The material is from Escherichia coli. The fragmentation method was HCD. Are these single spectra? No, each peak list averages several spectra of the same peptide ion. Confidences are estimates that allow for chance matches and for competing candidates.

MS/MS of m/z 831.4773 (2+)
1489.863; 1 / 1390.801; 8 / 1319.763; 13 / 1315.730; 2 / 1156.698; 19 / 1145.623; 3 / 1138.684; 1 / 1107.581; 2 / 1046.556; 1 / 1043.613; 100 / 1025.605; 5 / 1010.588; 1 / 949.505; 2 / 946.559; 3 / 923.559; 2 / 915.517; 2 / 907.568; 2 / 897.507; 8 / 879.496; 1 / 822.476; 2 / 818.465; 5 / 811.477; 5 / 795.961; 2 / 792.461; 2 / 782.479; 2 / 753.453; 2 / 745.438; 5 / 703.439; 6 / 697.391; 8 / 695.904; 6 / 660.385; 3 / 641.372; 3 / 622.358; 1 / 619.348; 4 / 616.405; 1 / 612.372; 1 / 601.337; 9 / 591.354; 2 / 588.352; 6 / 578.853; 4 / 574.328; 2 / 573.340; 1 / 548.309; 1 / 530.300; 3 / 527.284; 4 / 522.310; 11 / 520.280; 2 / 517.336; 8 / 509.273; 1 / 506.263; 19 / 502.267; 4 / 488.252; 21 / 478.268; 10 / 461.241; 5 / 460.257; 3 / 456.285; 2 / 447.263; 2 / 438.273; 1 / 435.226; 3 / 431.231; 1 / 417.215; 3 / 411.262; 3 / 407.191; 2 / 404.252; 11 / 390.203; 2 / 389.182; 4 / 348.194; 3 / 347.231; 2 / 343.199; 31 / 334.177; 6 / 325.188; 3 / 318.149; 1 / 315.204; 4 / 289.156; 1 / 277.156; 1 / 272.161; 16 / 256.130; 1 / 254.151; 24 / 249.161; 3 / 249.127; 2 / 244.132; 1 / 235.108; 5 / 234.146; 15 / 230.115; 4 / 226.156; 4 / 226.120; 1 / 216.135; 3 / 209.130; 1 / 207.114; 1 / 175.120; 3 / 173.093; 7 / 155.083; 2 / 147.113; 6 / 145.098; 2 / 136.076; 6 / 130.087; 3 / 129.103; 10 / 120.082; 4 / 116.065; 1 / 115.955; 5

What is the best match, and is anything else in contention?
ATVAYIPKDSVIGLSK
Est. probability: 99%

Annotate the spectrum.
y1 +K 147.113 | y2 +S 234.146 | y3 +L 347.231 | y4 +G 404.252 | y5 +I 517.336 | y6 +V 616.405 | y7 +S 703.439 | y8 +D 818.465 | y9 +K 946.559 | y10 +P 1043.613 | y10 2+ 522.310 | y11 +I 1156.698 | y11 2+ 578.853 | y12 +Y 1319.763 | y12 2+ 660.385 | y13 +A 1390.801 | y13 2+ 695.904 | y14 +V 1489.863 | y14 2+ 745.438 | y15 2+ +T 795.961 | b2 +AT 173.093 | b3 +V 272.161 | b4 +A 343.199 | b5 +Y 506.263 | b6 +I 619.348 | b10 1046.556 | b11 +V 1145.623 | b13 +IG 1315.730 | y1-H2O 129.103 | y1-NH3 130.087 | y2-H2O 216.135 | y10-H2O 1025.605 | y11-H2O 1138.684 | b2-H2O 155.083 | b3-H2O 254.151 | b4-H2O 325.188 | b5-H2O 488.252 | b6-H2O 601.337 | a2 145.098 | a4 315.204 | a5 478.268 | a6 591.354 | prec-H2O 2+ 822.476 | int(AY-CO) 207.114 | int(PK) 226.156 | int(AY) 235.108 | int(KD) 244.132 | int(YI-CO) 249.161 | int(YI) 277.156 | int(VAY) 334.177 | int(AYI) 348.194 | int(TVAY) 435.226 | int(VAYI) 447.263 | int(PKDSV) 527.284 | immonium Y 136.076

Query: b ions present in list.
b2, b3, b4, b5, b6, b10, b11 and b13.

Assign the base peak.
That peak, m/z 1043.613, is y10: the last 10 residues (PKDSVIGLSK), charge 1+.